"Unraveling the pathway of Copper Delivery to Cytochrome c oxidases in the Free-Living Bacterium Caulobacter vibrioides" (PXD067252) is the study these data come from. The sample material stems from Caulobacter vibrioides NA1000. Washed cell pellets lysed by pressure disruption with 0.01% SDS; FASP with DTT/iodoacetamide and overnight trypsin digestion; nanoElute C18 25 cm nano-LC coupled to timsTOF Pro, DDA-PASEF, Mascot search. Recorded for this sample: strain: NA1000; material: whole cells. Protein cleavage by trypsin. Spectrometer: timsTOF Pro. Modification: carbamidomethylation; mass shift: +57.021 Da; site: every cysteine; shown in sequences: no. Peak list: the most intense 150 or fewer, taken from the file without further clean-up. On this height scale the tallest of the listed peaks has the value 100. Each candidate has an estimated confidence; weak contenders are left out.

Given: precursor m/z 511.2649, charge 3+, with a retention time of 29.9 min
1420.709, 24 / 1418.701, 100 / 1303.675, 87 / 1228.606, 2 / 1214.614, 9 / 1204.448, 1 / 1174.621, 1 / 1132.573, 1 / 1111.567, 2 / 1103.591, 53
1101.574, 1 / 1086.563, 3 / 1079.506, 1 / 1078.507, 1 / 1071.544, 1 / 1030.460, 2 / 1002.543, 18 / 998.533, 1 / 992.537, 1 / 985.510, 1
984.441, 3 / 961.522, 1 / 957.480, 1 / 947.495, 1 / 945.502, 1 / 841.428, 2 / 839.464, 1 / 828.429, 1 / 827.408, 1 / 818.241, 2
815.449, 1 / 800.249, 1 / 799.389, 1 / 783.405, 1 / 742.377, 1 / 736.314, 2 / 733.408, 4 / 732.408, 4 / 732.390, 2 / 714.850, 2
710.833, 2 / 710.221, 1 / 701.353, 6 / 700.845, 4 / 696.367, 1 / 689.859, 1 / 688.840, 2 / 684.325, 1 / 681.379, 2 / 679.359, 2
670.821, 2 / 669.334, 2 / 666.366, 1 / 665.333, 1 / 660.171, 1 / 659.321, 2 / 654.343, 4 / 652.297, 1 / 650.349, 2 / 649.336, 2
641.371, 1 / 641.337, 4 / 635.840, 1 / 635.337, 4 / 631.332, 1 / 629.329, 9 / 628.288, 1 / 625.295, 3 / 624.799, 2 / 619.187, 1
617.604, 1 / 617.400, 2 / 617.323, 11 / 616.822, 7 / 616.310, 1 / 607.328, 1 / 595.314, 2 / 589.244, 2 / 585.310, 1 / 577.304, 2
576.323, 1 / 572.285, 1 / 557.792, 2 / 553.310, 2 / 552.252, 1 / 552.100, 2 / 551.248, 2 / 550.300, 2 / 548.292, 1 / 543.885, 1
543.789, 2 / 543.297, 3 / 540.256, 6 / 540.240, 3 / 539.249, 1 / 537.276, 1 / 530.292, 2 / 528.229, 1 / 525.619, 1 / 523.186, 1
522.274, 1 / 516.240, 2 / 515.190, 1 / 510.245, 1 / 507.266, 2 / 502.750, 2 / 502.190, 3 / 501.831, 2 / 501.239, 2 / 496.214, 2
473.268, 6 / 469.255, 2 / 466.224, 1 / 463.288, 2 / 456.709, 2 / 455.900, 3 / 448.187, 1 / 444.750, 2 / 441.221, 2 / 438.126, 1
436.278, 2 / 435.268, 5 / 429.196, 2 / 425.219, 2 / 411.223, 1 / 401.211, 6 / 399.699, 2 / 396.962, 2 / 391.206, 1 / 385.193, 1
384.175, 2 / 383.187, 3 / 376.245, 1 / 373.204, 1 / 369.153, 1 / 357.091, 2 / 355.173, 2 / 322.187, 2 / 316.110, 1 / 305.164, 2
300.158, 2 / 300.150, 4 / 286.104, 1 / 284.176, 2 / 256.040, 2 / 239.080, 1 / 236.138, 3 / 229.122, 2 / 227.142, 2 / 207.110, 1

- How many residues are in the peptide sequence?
  Residues: 14.

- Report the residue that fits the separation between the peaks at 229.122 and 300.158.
  A residue mass of 71.037, that of alanine (A), matches the observed gap of 71.036.

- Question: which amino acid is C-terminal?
  R = arginine.

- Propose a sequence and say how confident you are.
  LDAETGGRPAELFR (confidence 99%)

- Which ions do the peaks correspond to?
  229.122 → b(2)
300.158 → b(3)
305.164 → y(2)-NH3
322.187 → y(2)
411.223 → internal-PAEL
429.196 → b(4)
435.268 → y(3)
444.750 → y(7)(2+)
473.268 → y(8)(2+)
540.256 → b(11)-H2O(2+)
543.297 → y(10)-H2O(2+)
543.789 → y(10)-NH3(2+)
616.822 → y(11)(2+)
670.821 → b(13)-NH3(2+)
700.845 → y(13)-H2O(2+)
701.353 → y(13)-NH3(2+)
732.408 → y(6)
985.510 → y(9)-NH3
1002.543 → y(9)
1086.563 → y(10)-NH3
1103.591 → y(10)
1214.614 → y(11)-H2O
1303.675 → y(12)
1418.701 → y(13)

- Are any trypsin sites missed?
  None.

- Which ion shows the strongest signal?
  m/z 1418.701 is y(13): the last 13 residues (DAETGGRPAELFR), charge 1+.

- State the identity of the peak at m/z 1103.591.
  The identity of the m/z 1103.591 peak is y(10): the last 10 residues (TGGRPAELFR), charge 1+.